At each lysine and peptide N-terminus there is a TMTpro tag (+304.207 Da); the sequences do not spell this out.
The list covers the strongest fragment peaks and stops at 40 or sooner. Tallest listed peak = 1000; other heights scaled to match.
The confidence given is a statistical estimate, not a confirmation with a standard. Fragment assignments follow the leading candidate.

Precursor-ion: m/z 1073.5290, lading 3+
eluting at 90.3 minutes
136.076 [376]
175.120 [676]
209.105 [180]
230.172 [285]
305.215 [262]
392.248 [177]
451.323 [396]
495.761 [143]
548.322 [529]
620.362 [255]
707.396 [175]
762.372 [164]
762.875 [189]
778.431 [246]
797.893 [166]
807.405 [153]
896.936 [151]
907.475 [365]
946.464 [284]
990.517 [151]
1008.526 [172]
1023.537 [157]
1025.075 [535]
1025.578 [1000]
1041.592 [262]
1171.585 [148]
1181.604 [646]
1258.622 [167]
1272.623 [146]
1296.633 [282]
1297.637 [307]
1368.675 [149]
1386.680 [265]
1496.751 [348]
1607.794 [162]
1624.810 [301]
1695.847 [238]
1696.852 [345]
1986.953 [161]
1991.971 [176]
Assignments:
y1 +R	175.120
y4 +PLY	548.322
y9	1023.537
y11 +GT	1181.604
y12 +D	1296.633
y14 +SL	1496.751
y15 +Q	1624.810
y16 +A	1695.847
b1 +S	392.248
b3 +LD	620.362
b4 +S	707.396
b5 +A	778.431
b6 +E	907.475
b7 +T	1008.526
b8 +Y	1171.585
b9 +S	1258.622
b10 +Q	1386.680
b11²⁺ +H	762.372
b12²⁺ +A	797.893
y15-NH3	1607.794
b7-H2O	990.517
b10-H2O	1368.675
int. HA	209.105
imm. Y	136.076
whole tag	305.215
b11²⁺+i	762.875
y12+i	1297.637
y16+i	1696.852
Top hit: SLDSAETYSQHAQSLDGTMGSSIPLYR
P(correct): 0.99
Lower-ranked matches: -
Modified residues: only the fixed ones; Chemical formula: C131[13C]7H217N35[15N]2O49S; Cleavages seen: 17 of 26; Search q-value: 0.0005; Protein: Sorbin and SH3 domain-containing protein 2 (Sorbs2, Q3UTJ2); Residues: 130-156; Organism: Mus musculus; Neutral mass: 3217.565 Da; Stretches of unproven order: L2-D3, S14-L15, G17-T18, M19-I23, P24-Y26

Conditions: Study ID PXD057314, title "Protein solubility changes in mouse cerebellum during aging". The analysed material came from Mus musculus. The study examines how protein solubility in mouse cerebellum changes with age, profiling soluble and insoluble (insolubilome) tissue fractions. Samples were pooled in one 18-plex TMT set, and each run is one basic pH reverse phase fraction of that pooled mix. The sample: run type: fraction series; material: cerebellum; fraction: 64. Digestion was done with trypsin. Spectra were recorded on Orbitrap Exploris 480 using HCD fragmentation.